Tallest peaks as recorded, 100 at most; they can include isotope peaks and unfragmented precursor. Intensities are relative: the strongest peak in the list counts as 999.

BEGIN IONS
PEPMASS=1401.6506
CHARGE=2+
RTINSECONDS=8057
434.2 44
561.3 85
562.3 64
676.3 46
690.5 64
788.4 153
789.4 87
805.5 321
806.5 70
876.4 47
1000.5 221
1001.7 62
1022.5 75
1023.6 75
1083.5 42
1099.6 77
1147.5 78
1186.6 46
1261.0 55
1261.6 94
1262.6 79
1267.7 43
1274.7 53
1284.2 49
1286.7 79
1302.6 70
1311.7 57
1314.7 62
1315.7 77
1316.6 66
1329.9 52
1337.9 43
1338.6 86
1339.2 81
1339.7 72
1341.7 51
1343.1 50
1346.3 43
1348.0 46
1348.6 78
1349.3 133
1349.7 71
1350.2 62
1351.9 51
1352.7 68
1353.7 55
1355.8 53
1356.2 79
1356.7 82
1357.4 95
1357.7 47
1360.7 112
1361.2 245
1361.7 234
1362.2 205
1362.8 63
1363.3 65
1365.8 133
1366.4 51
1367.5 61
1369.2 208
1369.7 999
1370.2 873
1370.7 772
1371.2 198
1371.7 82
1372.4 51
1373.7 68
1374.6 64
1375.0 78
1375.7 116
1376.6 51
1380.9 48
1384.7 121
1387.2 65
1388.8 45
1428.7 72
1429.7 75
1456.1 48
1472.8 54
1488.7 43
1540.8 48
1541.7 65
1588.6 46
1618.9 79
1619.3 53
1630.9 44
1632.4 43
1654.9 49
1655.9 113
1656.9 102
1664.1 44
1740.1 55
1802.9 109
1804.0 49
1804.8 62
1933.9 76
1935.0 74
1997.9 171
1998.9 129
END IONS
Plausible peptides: {"(+304.21)-EQQN(+0.98)AFYEILNM(+15.99)PNLN(+0.98)EEQR": "65%", "(+304.21)-EQQN(+0.98)AFYEILNM(+15.99)PN(+0.98)LNEEQR": "15%", "(+304.21)-EQQN(+0.98)AFYEILNM(+15.99)PNLNEEQ(+0.98)R": "10%"}
The fragments leave the site open.
Organism: Staphylococcus aureus
Peak identities (first sequence):
  434.2 b1
  561.3 y4
  676.3 y5
  690.5 b3
  788.4 b4-NH3
  789.4 y6
  805.5 b4
  806.5 b4 M+1
  876.4 b5
  1000.5 y8
  1023.6 b6
  1147.5 y9
  1186.6 b7
  1261.6 y10
  1262.6 y10 M+1
  1315.7 b8
  1316.6 b8 M+1
  1356.7 y11-H2O
  1428.7 b9
  1429.7 b9 M+1
  1541.7 b10
  1655.9 b11
  1656.9 b11 M+1
  1802.9 b12
  1804.0 b12 M+1
  1997.9 y16
  1998.9 y16 M+1

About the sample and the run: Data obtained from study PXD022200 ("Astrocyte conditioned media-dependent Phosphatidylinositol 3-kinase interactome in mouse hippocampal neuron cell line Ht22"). The sample is from Mus musculus. The study asks which proteins bind neuronal PI3K in response to astrocyte-secreted signals. Sample conditions: strain: Ht22; material: cells; extract: PI3K p85 immunoprecipitate; mixed channels: astrocyte conditioned media x3, cell-free media x3, blocking-peptide negative control. For digestion, trypsin was used. Run on Orbitrap Fusion, fragmented with CID. Fragment m/z values are accurate only to about 0.5.